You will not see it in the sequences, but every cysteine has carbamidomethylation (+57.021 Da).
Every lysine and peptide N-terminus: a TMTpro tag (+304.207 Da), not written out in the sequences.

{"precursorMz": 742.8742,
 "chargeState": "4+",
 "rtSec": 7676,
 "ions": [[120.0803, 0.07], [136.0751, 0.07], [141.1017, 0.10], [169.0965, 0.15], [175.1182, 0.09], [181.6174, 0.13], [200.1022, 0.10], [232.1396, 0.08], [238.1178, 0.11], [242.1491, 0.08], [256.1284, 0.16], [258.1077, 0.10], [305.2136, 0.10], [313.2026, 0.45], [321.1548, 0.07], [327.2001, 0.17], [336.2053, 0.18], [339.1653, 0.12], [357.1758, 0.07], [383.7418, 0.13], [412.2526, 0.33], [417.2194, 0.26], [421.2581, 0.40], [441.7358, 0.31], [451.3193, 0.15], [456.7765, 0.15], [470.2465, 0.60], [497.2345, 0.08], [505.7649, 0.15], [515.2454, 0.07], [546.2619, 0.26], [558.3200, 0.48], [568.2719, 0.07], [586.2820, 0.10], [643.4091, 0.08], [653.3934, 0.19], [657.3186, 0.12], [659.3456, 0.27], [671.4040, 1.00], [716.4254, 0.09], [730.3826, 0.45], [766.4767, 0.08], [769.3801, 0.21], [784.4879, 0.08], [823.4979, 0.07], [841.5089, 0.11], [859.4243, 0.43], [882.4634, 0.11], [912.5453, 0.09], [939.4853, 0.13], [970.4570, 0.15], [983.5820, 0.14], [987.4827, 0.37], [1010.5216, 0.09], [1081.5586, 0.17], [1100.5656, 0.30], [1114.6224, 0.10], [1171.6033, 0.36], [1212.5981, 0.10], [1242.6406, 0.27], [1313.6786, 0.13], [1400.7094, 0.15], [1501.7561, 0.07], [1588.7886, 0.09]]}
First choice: PS[+79.9663]SLLGAAMPASTSAAALQEALENAGR
Estimated confidence: favoured, 65%
Runners-up: PSS[+79.9663]LLGAAMPASTSAAALQEALENAGR [outside chance, 35%]
Same sequence; the site is what is uncertain.
Organism: Homo sapiens | Neutral mass: 2967.468 Da
Matched peaks for the leading candidate: internal PA-CO at 141.1017, internal PA at 169.0965, y1 at 175.1182, internal GAA at 200.1022, y2 at 232.1396, internal PAS-H2O at 238.1178, internal LQ at 242.1491, internal PAS at 256.1284, internal QE at 258.1077, whole tag at 305.2136, internal AAAL at 327.2001, internal LEN-H2O at 339.1653, internal LEN at 357.1758, y4 at 417.2194, internal PASTSA at 515.2454, y5 at 546.2619, b3-H3PO4 at 558.3200, y6 at 659.3456, b4-H3PO4 at 671.4040, y7 at 730.3826, b4 at 769.3801, b5-H3PO4 at 784.4879, b6-H3PO4 at 841.5089, y8 at 859.4243, b5 at 882.4634, b7-H3PO4 at 912.5453, b6 at 939.4853, y9-NH3 at 970.4570, b8-H3PO4 at 983.5820, y9 at 987.4827, b7 at 1010.5216, b8 at 1081.5586, y10 at 1100.5656, b9-H3PO4 at 1114.6224, y11 at 1171.6033, b9 at 1212.5981, y12 at 1242.6406, y13 at 1313.6786, y14 at 1400.7094, y15 at 1501.7561, y16 at 1588.7886

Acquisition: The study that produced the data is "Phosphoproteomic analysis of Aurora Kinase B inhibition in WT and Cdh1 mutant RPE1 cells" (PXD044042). The sample material stems from Homo sapiens. Urea lysis, reduction/alkylation, LysC/trypsin digestion, TMT16 labelling, pooling, Fe-NTA phosphopeptide enrichment, StageTip desalting; hrMS2 on Orbitrap Eclipse (flow-through fractionated by basic reverse phase for RTS-SPS-MS3). Experimental condition: strain: RPE1; material: cells; tmt mix: wild type and Cdh1 mutant, barasertib and untreated. Digested with trypsin. Which instrument and fragmentation? Orbitrap Eclipse and HCD.